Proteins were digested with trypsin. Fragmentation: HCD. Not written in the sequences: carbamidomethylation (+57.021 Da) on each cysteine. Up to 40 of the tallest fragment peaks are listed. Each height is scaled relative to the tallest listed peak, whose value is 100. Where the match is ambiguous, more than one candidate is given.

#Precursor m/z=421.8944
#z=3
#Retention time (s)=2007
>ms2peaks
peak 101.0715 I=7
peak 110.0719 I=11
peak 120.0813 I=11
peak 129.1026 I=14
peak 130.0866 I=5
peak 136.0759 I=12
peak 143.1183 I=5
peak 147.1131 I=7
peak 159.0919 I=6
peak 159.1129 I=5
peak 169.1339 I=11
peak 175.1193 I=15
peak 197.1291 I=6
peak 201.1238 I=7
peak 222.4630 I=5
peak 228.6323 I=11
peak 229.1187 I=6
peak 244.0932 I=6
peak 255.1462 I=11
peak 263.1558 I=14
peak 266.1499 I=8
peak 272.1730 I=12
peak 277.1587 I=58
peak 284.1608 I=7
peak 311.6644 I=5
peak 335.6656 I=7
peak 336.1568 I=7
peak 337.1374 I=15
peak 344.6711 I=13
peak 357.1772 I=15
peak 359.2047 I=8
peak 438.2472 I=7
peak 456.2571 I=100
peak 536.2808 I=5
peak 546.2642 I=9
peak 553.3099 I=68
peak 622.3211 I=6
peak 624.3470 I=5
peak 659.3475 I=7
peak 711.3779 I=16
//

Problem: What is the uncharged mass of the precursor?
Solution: 1262.661 Da [(m/z − 1.00728) × 3].

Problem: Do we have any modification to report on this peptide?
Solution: No.

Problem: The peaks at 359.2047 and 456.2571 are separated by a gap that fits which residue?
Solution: Between the peaks lies a gap of 97.0524, matching proline (P), for which the residue mass is 97.0528.

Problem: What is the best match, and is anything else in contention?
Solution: LDQPVSAPPSPR
Posterior probability: 0.99

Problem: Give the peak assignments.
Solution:
* 101.0715 = Imm-Q
* 169.1339 = int. PV-CO
* 175.1193 = y1
* 197.1291 = int. PV
* 201.1238 = a2
* 228.6323 = y4(2+)
* 229.1187 = b2
* 244.0932 = int. DQ
* 255.1462 = y2-NH3
* 266.1499 = int. APP
* 272.1730 = y2
* 277.1587 = y5(2+)
* 284.1608 = int. PVS
* 357.1772 = b3
* 359.2047 = y3
* 438.2472 = y4-H2O
* 456.2571 = y4
* 553.3099 = y5
* 622.3211 = b6-H2O
* 624.3470 = y6

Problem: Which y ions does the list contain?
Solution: y1, y2, y3, y4, y5 and y6.